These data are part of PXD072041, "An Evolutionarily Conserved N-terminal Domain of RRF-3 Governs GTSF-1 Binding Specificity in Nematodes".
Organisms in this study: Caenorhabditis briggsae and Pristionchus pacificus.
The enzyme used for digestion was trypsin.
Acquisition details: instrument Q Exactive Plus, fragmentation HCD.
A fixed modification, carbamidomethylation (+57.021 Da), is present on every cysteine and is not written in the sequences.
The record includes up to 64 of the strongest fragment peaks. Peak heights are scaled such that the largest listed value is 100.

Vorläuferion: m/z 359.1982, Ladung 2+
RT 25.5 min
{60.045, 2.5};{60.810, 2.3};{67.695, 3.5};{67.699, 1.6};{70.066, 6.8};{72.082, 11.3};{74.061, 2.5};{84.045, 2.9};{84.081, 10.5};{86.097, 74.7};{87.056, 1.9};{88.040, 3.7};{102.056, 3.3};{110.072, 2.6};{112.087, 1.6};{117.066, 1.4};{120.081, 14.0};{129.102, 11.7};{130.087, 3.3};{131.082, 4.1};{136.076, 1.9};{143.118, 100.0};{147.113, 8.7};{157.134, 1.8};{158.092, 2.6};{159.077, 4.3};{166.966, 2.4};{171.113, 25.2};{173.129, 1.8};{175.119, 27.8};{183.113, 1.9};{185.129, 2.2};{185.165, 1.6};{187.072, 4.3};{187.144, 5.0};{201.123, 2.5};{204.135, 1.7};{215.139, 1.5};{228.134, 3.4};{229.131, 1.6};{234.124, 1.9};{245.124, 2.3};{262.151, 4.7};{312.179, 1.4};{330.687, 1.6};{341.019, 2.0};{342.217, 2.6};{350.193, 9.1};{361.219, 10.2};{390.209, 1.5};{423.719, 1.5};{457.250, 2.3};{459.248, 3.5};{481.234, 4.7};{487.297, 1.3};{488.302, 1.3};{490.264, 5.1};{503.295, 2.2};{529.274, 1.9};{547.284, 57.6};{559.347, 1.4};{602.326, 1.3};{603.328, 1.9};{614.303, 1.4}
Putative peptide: GLGEVSR, strong, 90%
Modified residues: none
Elemental formula: C29H52N10O11
Bonds covered: 6 of 6
Neutral mass: 716.382 Da
Assigned peaks:
- 143.118: a2
- 86.097: imm L/I
- 547.284: y5
- 175.119: y1
- 171.113: b2
- 72.082: imm V
- 361.219: y3
- 350.193: precursor-H2O^2+
- 490.264: y4
- 262.151: y2
- 159.077: int(GE-CO)
- 187.072: int(GE)
- 228.134: b3
- 102.056: imm E
- 84.045: imm E-H2O
- 158.092: y1-NH3
- 60.045: imm S
- 245.124: y2-NH3
- 529.274: y5-H2O
- 112.087: imm R-NH3
- 330.687: y6^2+